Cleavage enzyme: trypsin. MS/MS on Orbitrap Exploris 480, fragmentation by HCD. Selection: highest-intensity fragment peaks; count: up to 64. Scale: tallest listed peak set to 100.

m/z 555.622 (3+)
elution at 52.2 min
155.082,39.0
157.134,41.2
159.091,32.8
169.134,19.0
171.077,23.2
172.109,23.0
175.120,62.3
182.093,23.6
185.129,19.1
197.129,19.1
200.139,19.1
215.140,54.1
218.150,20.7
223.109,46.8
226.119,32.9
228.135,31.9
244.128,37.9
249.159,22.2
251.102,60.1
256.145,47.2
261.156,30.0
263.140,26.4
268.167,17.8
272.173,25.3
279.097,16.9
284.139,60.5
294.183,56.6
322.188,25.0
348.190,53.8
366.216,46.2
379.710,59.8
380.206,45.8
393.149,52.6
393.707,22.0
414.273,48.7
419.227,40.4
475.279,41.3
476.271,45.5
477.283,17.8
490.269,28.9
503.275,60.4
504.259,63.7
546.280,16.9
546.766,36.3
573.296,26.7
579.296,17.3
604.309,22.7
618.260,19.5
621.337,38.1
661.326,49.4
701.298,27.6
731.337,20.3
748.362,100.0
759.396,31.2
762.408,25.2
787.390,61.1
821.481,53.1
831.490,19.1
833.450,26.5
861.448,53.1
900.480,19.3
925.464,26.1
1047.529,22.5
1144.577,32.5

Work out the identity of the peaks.
y2 +NK 261.156, y3 +S 348.190, y4 +A 419.227, y5 +A 490.269, y6 +N 604.309, y7 +G 661.326, y8 +S 748.362, y9 +I 861.448, y10 +W 1047.529, y11 +P 1144.577, y2-17 244.128, y8-17 731.337, b2-18 182.093, b4-18 366.216, b5-18 503.275, b5-17 504.259, b7-17 787.390, b7-18^2+ 393.707, b8-17 900.480, b11-18^2+ 579.296, a2 172.109, int. LAH 322.188, imm(W) 159.091

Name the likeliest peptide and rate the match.
QALAHPWISGNAASNK (confidence 99%)

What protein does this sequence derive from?
Protein kinase domain-containing protein (101744568, A0A8R2AMK9), residues 292 to 307.

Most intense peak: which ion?
The signal at m/z 748.362 is annotated y8: the last 8 residues (SGNAASNK), charge 1+.

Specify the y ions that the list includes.
y2, y3, y4, y5, y6, y7, y8, y9, y10 and y11.

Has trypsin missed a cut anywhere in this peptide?
None.